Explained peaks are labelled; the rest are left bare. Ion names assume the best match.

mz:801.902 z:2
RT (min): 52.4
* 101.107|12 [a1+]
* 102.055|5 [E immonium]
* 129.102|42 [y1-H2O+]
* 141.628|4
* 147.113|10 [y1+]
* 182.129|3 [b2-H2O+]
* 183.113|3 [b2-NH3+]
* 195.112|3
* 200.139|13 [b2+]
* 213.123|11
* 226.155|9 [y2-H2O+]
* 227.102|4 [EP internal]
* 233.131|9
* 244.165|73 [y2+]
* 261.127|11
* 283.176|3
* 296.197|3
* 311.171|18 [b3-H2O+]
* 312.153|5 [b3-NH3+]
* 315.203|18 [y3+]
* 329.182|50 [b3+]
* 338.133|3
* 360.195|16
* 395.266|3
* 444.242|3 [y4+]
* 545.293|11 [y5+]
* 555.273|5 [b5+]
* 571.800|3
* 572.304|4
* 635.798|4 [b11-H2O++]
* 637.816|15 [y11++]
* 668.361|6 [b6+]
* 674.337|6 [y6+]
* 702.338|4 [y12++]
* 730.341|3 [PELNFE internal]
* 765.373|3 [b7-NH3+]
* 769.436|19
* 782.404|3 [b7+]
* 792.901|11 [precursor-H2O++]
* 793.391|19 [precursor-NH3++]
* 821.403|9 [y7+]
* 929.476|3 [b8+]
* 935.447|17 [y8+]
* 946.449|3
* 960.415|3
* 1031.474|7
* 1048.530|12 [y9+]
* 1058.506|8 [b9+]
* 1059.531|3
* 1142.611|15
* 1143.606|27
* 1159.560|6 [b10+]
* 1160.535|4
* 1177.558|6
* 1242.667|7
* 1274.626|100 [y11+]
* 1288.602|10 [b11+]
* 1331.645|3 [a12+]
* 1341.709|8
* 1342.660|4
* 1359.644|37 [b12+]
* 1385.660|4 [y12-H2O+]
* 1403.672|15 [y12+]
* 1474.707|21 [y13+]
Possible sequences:
1. KAEPELNFETEAPK (very high, 99%)
Elemental formula: C71H111N17O25
Theoretical neutral mass: 1601.7937 Da
Share of listed intensity explained: 77%
Cleavages seen: 12 of 13
From protein: Transcription termination factor Rho (rho, A0A412YG08)
Location: 178-191
Residues the ladder does not order: P4-E5

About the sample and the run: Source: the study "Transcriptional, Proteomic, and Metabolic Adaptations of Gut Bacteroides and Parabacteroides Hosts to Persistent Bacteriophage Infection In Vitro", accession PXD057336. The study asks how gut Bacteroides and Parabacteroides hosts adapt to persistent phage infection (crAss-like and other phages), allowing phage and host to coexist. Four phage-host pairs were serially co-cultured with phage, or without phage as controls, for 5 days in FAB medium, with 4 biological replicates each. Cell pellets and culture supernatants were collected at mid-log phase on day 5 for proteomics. Protease: trypsin. Acquisition: HCD on Orbitrap Exploris 480.